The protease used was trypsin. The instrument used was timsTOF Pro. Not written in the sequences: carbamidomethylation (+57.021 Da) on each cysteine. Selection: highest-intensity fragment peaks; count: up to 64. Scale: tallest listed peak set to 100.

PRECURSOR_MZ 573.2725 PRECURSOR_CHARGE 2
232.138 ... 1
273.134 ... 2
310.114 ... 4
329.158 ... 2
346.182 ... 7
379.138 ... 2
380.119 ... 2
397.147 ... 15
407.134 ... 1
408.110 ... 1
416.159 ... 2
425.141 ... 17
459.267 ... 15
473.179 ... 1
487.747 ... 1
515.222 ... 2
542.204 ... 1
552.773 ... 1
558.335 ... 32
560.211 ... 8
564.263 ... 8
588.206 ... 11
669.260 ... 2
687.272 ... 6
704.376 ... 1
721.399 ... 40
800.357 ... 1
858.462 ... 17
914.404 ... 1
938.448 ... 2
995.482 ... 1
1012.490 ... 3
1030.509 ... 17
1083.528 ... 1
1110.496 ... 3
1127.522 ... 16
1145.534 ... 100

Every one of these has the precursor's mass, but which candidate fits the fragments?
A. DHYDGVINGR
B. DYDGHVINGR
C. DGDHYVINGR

Choice C, DGDHYVINGR. b and y ion matches: 10 for A, 9 for B and 12 for C.

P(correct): 0.99
Ion assignments: 232.14 y2, 310.11 int GDH, 329.16 y3-NH3, 346.18 y3, 397.15 a4, 407.13 b4-H2O, 416.16 int DHY, 425.14 b4, 459.27 y4, 473.18 int GDHY, 515.22 int DHYV, 558.34 y5, 560.21 a5, 564.26 precursor-H2O++, 588.21 b5, 669.26 b6-H2O, 687.27 b6, 704.38 y6-NH3, 721.40 y6, 800.36 b7, 858.46 y7, 914.40 b8, 1012.49 y9-H2O, 1030.51 y9, 1145.53 precursor